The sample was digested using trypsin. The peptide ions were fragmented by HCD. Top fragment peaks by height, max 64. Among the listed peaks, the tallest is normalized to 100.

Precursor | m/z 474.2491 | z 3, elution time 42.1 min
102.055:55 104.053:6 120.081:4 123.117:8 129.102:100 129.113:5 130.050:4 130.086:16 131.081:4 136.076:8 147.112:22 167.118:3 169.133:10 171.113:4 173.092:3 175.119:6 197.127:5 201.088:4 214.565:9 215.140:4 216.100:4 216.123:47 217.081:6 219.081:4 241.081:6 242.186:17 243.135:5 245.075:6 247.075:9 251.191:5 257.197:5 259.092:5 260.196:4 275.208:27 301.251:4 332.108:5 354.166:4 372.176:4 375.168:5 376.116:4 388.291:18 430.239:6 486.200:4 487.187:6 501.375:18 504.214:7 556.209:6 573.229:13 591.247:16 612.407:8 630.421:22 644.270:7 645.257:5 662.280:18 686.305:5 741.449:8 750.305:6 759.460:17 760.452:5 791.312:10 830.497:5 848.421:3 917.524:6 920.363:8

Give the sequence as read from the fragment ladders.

The 3+ precursor at m/z 474.2491 corresponds to a neutral mass of 1419.725 Da.

For the y series, read from the C-terminus and start from water plus a proton (19.018):
y1 147.112: +128.094 = K
y2 275.208: +128.096 = K
y3 388.291: +113.083 = L/I
y4 501.375: +113.084 = L/I
y5 630.421: +129.046 = E
y6 759.460: +129.039 = E
y7 830.497: +71.037 = A
y8 917.524: +87.027 = S
MH+ minus the last y ion: 503.21 = residues left unassigned

Reading the b ions from the N-terminus, with a proton (1.007) as the start:
b 375.168: +374.161 = residues left unassigned
b 504.214: +129.046 = E
b 591.247: +87.033 = S
b 662.280: +71.033 = A
b 920.363: +258.083 = a mass that would fit E + E

Putting the steps together: {374.161}ESAEELLKK. This is not a full sequence. Leu and Ile weigh the same, so both are written L.

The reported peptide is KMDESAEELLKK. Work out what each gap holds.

KMD accounts for the 374.161 gap (calc. 374.162).
Its calculated mass is 1419.728 Da, and the precursor gives 1419.725.

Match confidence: very high
Peak assignments: 102.055 imm(E) | 104.053 imm(M) | 129.102 y1-H2O | 130.086 y1-NH3 | 147.112 y1 | 173.092 internal AE-CO | 201.088 internal AE | 215.140 internal EL-CO | 217.081 internal ES | 219.081 internal MD-CO | 241.081 internal EE-H2O | 242.186 internal LK | 243.135 internal EL | 245.075 internal DE | 247.075 internal MD | 251.191 y4²⁺ | 257.197 y2-H2O | 259.092 internal EE | 275.208 y2 | 332.108 internal DES | 354.166 internal EEL-H2O | 372.176 internal EEL | 375.168 b3 | 376.116 internal MDE | 388.291 y3 | 486.200 b4-H2O | 487.187 b4-NH3 | 501.375 y4 | 504.214 b4 | 573.229 b5-H2O | 591.247 b5 | 612.407 y5-H2O | 630.421 y5 | 644.270 b6-H2O | 645.257 b6-NH3 | 662.280 b6 | 741.449 y6-H2O | 759.460 y6 | 830.497 y7 | 917.524 y8 | 920.363 b8